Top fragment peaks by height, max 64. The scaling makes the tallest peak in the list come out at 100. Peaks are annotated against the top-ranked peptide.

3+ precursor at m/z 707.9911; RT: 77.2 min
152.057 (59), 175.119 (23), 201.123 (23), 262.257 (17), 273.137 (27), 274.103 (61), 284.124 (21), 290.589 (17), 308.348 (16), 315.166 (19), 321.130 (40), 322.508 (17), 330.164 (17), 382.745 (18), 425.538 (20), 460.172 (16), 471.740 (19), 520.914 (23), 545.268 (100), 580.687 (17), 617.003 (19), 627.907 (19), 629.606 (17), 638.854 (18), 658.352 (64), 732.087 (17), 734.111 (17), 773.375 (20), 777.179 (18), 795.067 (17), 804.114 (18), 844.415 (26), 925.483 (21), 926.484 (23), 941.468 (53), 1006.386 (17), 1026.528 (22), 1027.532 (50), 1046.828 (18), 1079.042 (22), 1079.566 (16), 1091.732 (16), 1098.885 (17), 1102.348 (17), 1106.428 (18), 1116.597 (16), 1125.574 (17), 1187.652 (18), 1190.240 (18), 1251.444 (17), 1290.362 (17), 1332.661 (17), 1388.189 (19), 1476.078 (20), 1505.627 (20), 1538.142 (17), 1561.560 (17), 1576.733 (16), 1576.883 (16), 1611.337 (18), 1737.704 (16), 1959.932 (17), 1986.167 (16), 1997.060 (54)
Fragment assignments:
| m/z | ion |
|---|---|
| 175.12 | y1 +R |
| 545.27 | y5 |
| 273.14 | y5^2+ |
| 658.35 | y6 +L |
| 773.38 | y7 +D |
| 844.42 | y8 +A |
| 941.47 | y9 +P |
| 274.10 | internal TDG |
| 284.12 | internal PAD |
| 315.17 | internal TVN |
Call: TTDGEEFTVNSPADLPDASR
Assignment confidence: 0.90
Precursor mass error: +0.8 ppm; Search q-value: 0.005; From protein: Translation factor GUF1 homolog, chloroplastic (CHLRE_03g165000v5, A0A2K3DWN1); Position in protein: 398-417; Precursor neutral mass: 2120.951 Da

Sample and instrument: The sample was taken from Chlamydomonas reinhardtii. The sample: material: soluble secretome of mating gametes; extract: SDS-PAGE gel slice, tryptic digest. The sample was digested using trypsin. For these measurements the instrument was Orbitrap Fusion.